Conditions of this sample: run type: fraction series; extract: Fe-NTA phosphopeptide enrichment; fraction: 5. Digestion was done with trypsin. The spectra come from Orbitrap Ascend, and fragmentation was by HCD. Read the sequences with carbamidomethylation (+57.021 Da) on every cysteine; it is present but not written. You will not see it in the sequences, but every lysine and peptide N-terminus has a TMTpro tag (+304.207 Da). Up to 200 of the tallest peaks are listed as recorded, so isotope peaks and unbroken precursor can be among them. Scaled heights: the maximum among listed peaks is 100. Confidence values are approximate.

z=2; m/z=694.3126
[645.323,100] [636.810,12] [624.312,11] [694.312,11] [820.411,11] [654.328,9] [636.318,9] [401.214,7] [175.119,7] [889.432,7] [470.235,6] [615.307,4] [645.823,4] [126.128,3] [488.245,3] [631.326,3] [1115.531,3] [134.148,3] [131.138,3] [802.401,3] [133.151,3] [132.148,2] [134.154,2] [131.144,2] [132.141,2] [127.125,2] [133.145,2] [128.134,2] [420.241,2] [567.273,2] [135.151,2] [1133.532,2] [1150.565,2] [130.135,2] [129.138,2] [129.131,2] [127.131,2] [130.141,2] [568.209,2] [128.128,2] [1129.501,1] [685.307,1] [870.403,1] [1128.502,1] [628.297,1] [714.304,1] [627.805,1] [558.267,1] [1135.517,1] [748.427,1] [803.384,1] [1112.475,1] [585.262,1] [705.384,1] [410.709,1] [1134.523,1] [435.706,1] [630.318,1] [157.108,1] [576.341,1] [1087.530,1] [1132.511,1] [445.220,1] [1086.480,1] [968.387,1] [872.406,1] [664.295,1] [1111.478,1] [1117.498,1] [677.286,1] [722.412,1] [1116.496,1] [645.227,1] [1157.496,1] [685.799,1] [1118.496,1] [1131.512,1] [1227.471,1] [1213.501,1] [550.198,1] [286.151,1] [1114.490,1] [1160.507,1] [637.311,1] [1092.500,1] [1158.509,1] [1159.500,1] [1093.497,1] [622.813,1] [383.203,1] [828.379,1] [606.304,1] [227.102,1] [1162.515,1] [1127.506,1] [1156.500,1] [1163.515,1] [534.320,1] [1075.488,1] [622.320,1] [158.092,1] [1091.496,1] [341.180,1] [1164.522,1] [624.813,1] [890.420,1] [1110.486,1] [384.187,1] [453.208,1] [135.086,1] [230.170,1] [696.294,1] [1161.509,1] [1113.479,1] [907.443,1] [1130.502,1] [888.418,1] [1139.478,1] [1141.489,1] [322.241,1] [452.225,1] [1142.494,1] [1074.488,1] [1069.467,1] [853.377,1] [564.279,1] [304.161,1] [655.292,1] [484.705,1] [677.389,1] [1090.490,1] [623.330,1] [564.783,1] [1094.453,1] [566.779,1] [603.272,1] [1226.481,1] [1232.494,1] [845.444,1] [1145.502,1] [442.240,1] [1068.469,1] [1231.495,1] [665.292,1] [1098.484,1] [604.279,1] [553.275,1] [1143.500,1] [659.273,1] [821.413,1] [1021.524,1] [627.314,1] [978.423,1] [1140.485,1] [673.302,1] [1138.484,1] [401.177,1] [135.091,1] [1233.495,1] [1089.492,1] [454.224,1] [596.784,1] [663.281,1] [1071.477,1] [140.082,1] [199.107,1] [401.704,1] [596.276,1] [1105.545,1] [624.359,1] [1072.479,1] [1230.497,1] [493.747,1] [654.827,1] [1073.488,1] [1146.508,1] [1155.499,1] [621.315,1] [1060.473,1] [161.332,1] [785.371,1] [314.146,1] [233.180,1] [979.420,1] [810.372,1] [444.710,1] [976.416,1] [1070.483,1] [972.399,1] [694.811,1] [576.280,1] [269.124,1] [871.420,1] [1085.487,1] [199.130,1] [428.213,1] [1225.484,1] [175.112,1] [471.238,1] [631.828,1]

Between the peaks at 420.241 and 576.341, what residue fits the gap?
The spacing comes out at 156.100. That corresponds to arginine (R), residue mass 156.101.

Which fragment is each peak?
y1 +R (175.119), y2 +E (304.161), y3 +P (401.214), y4 +S[+79.9663] (568.209), y7 +RED (968.387), b1 +D (420.241), b2 +R (576.341), b3 +E (705.384), b4 +D (820.411), b4^2 (410.709), b7 +S[+79.9663]PE (1213.501), y1-H2O (157.108), y1-NH3 (158.092), y2-H2O (286.151), y3-H2O (383.203), y3-NH3 (384.187), y4-H3PO4 (470.235), y4-H2O (550.198), y5-H3PO4 (585.262), y6-H3PO4 (714.304), y7-H3PO4 (870.403), y7-H3PO4^2 (435.706), b4-H2O (802.401), b4-NH3 (803.384), b4-H2O^2 (401.704), b5-H3PO4 (889.432), b5-H3PO4^2 (445.220), b6-H3PO4^2 (493.747), b7-H3PO4 (1115.531), b7-H3PO4^2 (558.267), a3 (677.389), prec-H3PO4^2 (645.323), prec-H2O^2 (685.307), prec-NH3^2 (685.799), prec^2 (694.312), internal-PE-CO (199.107), internal-PE (227.102), internal-RED (401.177), tag reporter (126.128), tag reporter (127.125), tag reporter (127.131), tag reporter (128.128), tag reporter (128.134), tag reporter (129.131), tag reporter (129.138), tag reporter (130.135), tag reporter (130.141), tag reporter (131.138), tag reporter (131.144), tag reporter (132.141), tag reporter (132.148), tag reporter (133.145), tag reporter (133.151), tag reporter (134.148), tag reporter (134.154), tag reporter (135.151), y4-H3PO4 iso1 (471.238), prec-H3PO4^2 iso1 (645.823), prec^2 iso1 (694.811), b4 iso1 (821.413)

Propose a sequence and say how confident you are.
DREDS[+79.9663]PER (prob. 0.99)

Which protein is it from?
Clathrin interactor 1 (CLINT1, Q14677), residues 223 to 230.

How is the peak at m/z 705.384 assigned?
The peak at m/z 705.384 belongs to b3, i.e. the first 3 residues (DRE), charge 1+.

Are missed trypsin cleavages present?
Yes, 1: after R2.

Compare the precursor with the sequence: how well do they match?
Using the theoretical m/z of 694.3123, one obtains an error of +0.4 ppm.